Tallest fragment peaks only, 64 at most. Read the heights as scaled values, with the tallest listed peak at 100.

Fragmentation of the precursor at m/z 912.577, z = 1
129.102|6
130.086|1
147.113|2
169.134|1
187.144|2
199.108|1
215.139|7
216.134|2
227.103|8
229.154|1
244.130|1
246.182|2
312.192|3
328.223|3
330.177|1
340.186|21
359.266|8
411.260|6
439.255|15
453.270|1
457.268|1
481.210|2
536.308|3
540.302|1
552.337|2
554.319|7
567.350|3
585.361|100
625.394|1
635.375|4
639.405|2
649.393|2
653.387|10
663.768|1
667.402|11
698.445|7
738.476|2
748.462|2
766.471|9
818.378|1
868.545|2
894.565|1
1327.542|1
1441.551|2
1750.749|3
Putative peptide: TLIPELVK
Estimated probability: 98%
Molecular formula: C43H77N9O12; Theoretical neutral mass: 911.5692 Da; Backbone bonds with an ion: 5 of 7; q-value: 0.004; Protein: methylmalonyl-CoA mutase (NEMVEDRAFT_v1g238314, A7RHJ6); Protein's organism: Nematostella vectensis; Order taken from the database: T1-L2, P4-E5
Assignments: 129.10: y1-H2O; 147.11: y1; 187.14: a2; 199.11: int PE-CO; 215.14: b2; 227.10: int PE; 246.18: y2; 328.22: b3; 340.19: int IPE; 359.27: y3; 439.26: int PELV; 453.27: int LIPE; 536.31: b5-H2O; 554.32: b5; 567.35: y5-H2O; 585.36: y5; 639.41: a6; 649.39: b6-H2O; 667.40: b6; 698.45: y6; 738.48: a7; 748.46: b7-H2O; 766.47: b7; 894.57: precursor-H2O

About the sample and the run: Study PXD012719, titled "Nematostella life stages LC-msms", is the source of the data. Source species: Nematostella vectensis. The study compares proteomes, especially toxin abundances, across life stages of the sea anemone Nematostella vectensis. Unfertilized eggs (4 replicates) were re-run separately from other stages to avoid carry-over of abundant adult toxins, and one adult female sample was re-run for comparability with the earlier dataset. Protease for the digest: trypsin. Acquisition instrument: Q Exactive. Fragment m/z values are singly charged equivalents where a charge could be assigned, and as recorded otherwise.